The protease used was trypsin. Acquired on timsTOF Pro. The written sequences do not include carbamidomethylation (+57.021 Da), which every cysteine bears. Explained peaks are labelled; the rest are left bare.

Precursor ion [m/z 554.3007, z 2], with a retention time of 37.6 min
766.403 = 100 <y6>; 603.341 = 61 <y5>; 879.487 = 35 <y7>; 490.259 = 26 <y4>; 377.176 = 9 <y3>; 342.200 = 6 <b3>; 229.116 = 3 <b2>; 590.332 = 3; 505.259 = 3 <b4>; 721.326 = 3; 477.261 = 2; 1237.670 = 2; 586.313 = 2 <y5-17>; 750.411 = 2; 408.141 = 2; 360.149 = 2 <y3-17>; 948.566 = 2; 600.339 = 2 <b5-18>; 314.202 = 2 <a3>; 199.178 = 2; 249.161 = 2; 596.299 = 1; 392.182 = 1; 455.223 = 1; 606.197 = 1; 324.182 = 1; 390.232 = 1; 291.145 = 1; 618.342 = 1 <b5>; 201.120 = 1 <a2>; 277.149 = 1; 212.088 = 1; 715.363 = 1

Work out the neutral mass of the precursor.
Mass (neutral) 1106.587 Da, computed as (m/z − 1.00728) × 2.

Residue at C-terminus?
R (arginine).

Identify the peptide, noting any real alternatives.
DLLYLISDR
Estimated probability: 99%